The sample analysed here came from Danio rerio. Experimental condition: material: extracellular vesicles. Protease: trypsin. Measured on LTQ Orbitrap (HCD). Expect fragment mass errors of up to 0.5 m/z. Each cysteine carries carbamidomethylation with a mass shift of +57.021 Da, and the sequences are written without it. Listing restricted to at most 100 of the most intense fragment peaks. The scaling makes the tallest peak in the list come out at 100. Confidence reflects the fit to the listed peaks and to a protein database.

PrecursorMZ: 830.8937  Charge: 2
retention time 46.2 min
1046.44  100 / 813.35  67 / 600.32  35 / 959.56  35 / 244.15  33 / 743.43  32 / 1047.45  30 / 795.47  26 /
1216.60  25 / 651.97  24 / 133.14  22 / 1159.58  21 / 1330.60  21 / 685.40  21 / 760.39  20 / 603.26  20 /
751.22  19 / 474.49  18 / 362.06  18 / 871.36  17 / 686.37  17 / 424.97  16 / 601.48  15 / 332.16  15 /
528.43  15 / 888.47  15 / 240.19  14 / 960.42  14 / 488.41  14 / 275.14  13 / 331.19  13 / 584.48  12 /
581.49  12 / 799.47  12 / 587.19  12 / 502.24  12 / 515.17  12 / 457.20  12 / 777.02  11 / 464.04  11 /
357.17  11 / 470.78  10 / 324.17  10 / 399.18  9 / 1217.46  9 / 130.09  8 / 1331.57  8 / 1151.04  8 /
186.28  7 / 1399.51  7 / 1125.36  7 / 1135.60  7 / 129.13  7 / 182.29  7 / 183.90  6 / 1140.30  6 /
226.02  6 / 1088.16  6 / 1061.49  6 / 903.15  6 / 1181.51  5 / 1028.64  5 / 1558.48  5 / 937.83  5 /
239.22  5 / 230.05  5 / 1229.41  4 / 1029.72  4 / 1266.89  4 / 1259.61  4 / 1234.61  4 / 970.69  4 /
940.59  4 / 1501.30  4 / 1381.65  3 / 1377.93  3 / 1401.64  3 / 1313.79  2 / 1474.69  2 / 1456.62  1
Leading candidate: GLCNGLSAQCPASTPK, probability 0.99
Modified residues: only the fixed ones | Molecular formula: C67H113N21O24S2 | Theoretical neutral mass: 1659.7709 Da | Precursor mass error: +1.2 ppm | Explained intensity: 47% | Bonds covered: 10 of 15 | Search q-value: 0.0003 | Protein's organism: Danio rerio
Fragment assignments: 244.15 (y2), 600.32 (y6), 760.39 (y7), 888.47 (y8), 959.56 (y9), 1046.44 (y10), 1159.58 (y11), 1216.60 (y12), 1330.60 (y13), 331.19 (b3), 502.24 (b5), 1061.49 (b10), 1229.41 (b12), 129.13 (y1-H2O), 130.09 (y1-NH3), 743.43 (y7-NH3), 871.36 (y8-NH3), 685.40 (b7-NH3), 1399.51 (b14-H2O), 587.19 (a6), 601.48 (y6 13C), 960.42 (y9 13C), 1047.45 (y10 13C), 1217.46 (y12 13C), 1331.57 (y13 13C)